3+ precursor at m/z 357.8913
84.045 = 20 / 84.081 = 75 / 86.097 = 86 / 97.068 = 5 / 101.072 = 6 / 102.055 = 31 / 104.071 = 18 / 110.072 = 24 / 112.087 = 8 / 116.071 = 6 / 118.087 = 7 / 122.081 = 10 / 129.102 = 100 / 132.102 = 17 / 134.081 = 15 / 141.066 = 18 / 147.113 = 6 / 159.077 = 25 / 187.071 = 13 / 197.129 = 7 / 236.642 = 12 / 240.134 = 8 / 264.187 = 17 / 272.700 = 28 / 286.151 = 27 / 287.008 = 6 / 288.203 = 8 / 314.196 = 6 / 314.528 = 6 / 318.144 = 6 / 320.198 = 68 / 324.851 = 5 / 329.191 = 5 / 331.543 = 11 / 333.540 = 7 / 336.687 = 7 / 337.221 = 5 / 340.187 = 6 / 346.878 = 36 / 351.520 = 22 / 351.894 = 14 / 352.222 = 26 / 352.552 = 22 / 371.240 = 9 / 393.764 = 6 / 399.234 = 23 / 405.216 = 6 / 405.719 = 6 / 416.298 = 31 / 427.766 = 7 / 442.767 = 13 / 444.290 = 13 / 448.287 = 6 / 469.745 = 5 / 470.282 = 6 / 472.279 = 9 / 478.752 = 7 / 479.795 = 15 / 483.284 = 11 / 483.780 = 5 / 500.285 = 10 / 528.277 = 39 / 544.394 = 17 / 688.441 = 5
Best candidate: RELEKKRL
Confidence: 0.99
Chemical formula: C46H86N16O13
Calculated mass: 1070.6560 Da
Error: -3.7 ppm
Matched intensity: 41%
Backbone bonds with an ion: 6 of 7
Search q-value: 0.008
Protein: Regulator of nonsense transcripts 3A (UPF3A, Q9H1J1)
Location: 242-249
Organism: Homo sapiens
Residues whose order the peaks leave open: R1-E2
Fragment assignments:
84.045 = 20 = immonium E-H2O / 84.081 = 75 = immonium K-NH3 / 86.097 = 86 = immonium L/I / 97.068 = 5 = unassigned / 101.072 = 6 = unassigned / 102.055 = 31 = immonium E / 104.071 = 18 = unassigned / 110.072 = 24 = unassigned / 112.087 = 8 = immonium R-NH3 / 116.071 = 6 = unassigned / 118.087 = 7 = unassigned / 122.081 = 10 = unassigned / 129.102 = 100 = unassigned / 132.102 = 17 = y1 / 134.081 = 15 = unassigned / 141.066 = 18 = unassigned / 147.113 = 6 = unassigned / 159.077 = 25 = unassigned / 187.071 = 13 = unassigned / 197.129 = 7 = unassigned / 236.642 = 12 = unassigned / 240.134 = 8 = unassigned / 264.187 = 17 = y4-NH3(2+) / 272.700 = 28 = y4(2+) / 286.151 = 27 = b2 / 287.008 = 6 = unassigned / 288.203 = 8 = y2 / 314.196 = 6 = unassigned / 314.528 = 6 = unassigned / 318.144 = 6 = unassigned / 320.198 = 68 = unassigned / 324.851 = 5 = unassigned / 329.191 = 5 = unassigned / 331.543 = 11 = unassigned / 333.540 = 7 = unassigned / 336.687 = 7 = unassigned / 337.221 = 5 = y5(2+) / 340.187 = 6 = unassigned / 346.878 = 36 = unassigned / 351.520 = 22 = unassigned / 351.894 = 14 = unassigned / 352.222 = 26 = unassigned / 352.552 = 22 = unassigned / 371.240 = 9 = a3 / 393.764 = 6 = y6(2+) / 399.234 = 23 = b3 / 405.216 = 6 = unassigned / 405.719 = 6 = unassigned / 416.298 = 31 = y3 / 427.766 = 7 = unassigned / 442.767 = 13 = unassigned / 444.290 = 13 = unassigned / 448.287 = 6 = unassigned / 469.745 = 5 = unassigned / 470.282 = 6 = unassigned / 472.279 = 9 = unassigned / 478.752 = 7 = unassigned / 479.795 = 15 = unassigned / 483.284 = 11 = unassigned / 483.780 = 5 = unassigned / 500.285 = 10 = a4 / 528.277 = 39 = b4 / 544.394 = 17 = y4 / 688.441 = 5 = unassigned

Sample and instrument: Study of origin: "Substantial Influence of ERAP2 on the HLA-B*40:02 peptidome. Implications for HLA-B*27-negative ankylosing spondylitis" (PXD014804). Organism: Homo sapiens. Conditions of this sample: strain: HMy2.C1R transfected with HLA-B*40:02; material: B lymphoblastoid cells; extract: HLA class I-bound peptides (W6/32 immunoaffinity, acid elution). Note that the peptides were measured with no protease digestion. Acquired on Q Exactive with HCD.